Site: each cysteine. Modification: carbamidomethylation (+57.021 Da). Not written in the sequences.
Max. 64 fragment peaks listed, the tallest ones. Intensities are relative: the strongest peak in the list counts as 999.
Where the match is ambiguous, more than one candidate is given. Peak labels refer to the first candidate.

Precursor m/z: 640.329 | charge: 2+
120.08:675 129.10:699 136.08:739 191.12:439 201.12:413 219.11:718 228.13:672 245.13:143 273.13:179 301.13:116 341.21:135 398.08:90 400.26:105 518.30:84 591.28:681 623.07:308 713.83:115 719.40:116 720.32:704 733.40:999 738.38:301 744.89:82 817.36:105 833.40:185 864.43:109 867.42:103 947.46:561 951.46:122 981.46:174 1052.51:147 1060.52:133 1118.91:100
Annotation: 733.40 (y6); 864.43 (y7 +M); 951.46 (y8 +S); 1052.51 (y9 +T); 228.13 (b2 +IN); 120.08 (imm(F))
Likeliest peptide: INTSMPVTNFR
Assignment confidence: 90%
Runners-up: -
Mods: none; Formula: C55H90N16O17S; Share of listed intensity explained: 27%; Cleavages seen: 4 of 10; Residues whose order the peaks leave open: I1-N2, P6-R11

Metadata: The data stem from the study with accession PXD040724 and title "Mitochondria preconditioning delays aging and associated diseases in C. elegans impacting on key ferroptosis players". Species sampled: Caenorhabditis elegans. Experimental condition: material: whole worms; extract: tryptic digest of worm lysate. Enzyme: trypsin. The peptides were measured on Q Exactive.